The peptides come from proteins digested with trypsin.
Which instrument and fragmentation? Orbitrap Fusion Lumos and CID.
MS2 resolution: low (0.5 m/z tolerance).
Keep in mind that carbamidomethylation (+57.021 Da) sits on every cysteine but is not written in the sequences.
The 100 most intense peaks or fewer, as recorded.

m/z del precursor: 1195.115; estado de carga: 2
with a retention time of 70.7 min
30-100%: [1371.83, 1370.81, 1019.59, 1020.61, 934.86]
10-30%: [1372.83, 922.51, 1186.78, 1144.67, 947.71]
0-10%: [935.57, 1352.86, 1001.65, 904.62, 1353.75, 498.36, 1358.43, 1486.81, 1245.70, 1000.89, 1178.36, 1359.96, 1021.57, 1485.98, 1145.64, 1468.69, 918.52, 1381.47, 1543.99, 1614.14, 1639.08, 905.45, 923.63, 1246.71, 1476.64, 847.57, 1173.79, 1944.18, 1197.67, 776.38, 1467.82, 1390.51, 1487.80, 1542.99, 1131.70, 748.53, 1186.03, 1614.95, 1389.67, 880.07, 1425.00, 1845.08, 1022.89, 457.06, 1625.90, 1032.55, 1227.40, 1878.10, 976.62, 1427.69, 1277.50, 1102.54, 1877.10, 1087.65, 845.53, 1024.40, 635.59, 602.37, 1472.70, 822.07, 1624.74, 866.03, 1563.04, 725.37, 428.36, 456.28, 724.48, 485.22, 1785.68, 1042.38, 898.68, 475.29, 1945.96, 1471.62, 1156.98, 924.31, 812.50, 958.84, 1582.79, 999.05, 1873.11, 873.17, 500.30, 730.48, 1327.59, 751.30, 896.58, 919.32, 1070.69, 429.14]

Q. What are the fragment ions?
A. 776.38 = y7; 847.57 = y8; 918.52 = y9; 1144.67 = y11; 1370.81 = y13; 934.86 = y17++; 748.53 = b7; 904.62 = b8; 1019.59 = b9; 1245.70 = b11; 1542.99 = b14; 1873.11 = b17; 1944.18 = b18; 428.36 = y4-H2O; 500.30 = y5-NH3; 1352.86 = y13-H2O; 1467.82 = y14-H2O; 730.48 = b7-H2O; 1001.65 = b9-H2O; 1845.08 = a17; 905.45 = b8 M+1; 919.32 = y9 M+1; 1020.61 = b9 M+1; 1145.64 = y11 M+1; 1246.71 = b11 M+1; 1371.83 = y13 M+1

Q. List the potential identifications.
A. ATYADLIRDPELIAAMQAGVDR
ID confidence: 99%

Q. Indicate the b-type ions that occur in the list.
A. b7, b8, b9, b11, b14, b17 and b18.